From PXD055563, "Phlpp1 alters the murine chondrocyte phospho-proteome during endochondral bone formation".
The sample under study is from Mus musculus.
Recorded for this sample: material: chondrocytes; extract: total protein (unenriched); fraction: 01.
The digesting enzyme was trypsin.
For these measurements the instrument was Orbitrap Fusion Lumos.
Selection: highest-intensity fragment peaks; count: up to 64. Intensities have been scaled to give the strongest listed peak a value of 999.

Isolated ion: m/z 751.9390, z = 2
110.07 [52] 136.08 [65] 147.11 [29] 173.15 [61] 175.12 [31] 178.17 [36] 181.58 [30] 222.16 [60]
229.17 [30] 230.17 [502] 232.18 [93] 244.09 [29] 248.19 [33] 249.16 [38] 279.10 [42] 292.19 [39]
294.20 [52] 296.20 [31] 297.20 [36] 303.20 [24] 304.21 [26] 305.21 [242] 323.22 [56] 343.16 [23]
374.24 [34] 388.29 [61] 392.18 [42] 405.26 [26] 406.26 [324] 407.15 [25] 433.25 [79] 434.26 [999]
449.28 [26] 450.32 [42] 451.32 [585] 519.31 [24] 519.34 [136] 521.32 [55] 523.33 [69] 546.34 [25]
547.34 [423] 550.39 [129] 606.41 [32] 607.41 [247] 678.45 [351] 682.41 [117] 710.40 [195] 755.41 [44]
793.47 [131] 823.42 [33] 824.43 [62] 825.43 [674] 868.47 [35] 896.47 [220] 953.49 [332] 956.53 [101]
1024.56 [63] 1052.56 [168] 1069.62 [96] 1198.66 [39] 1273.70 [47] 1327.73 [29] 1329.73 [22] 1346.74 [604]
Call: (tmtpro)-ELYDAGVK(tmtpro) (confidence 0.99)
Theoretical neutral mass: 1501.8637 Da
Error: -0.2 ppm
Bonds covered: 7 of 7
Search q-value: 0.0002
Stretches of unproven order: none
Peak identities:
m/z 136.08: imm. Y
m/z 244.09: DAG internal
m/z 279.10: YD internal
m/z 305.21: cleaved tag
m/z 343.16: DAGV internal
m/z 392.18: LYD internal
m/z 406.26: a1+
m/z 407.15: YDAG internal
m/z 434.26: b1+
m/z 451.32: y1+
m/z 519.34: a2+
m/z 547.34: b2+
m/z 550.39: y2+
m/z 607.41: y3+
m/z 678.45: y4+
m/z 682.41: a3+
m/z 710.40: b3+
m/z 793.47: y5+
m/z 825.43: b4+
m/z 868.47: a5+
m/z 896.47: b5+
m/z 953.49: b6+
m/z 956.53: y6+
m/z 1024.56: a7+
m/z 1052.56: b7+
m/z 1069.62: y7+